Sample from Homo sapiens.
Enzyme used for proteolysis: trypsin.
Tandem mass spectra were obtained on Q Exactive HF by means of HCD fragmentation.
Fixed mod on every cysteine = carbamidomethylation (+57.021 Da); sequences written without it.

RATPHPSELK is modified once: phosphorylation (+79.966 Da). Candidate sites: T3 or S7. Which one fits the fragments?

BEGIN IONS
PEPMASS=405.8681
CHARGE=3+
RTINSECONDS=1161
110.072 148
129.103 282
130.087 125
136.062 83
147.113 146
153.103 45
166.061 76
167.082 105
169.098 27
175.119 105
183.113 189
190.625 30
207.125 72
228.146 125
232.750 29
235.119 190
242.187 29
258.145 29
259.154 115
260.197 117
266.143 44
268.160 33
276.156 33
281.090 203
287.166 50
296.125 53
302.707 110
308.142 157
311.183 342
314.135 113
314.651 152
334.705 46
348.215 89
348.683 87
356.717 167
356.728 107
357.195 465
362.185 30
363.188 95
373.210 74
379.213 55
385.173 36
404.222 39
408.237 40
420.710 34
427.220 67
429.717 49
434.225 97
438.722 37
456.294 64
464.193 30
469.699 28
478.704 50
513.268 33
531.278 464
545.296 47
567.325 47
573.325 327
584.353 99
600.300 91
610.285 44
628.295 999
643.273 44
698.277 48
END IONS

The site turns out to be T3: RAT[+79.9663]PHPSELK. y5^2+ at 287.166, y5 at 573.325 and b5 at 643.273: consistent with T3, not with S7.

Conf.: 0.99
Marked peaks:
m/z 311.18: b3-H3PO4
m/z 573.33: y5
m/z 129.10: y1-H2O
m/z 110.07: immonium H
m/z 147.11: y1
m/z 228.15: b2
m/z 130.09: y1-NH3
m/z 260.20: y2
m/z 314.14: int PSE
m/z 373.21: prec-H3PO4^3+
m/z 427.22: int PSEL
m/z 296.13: int PSE-H2O
m/z 287.17: y5^2+
m/z 478.70: b8^2+
m/z 429.72: b8-H3PO4^2+
m/z 545.30: b5-H3PO4
m/z 643.27: b5
m/z 408.24: b4-H3PO4
m/z 404.22: y7^2+
m/z 242.19: y2-H2O
m/z 469.70: b8-H2O^2+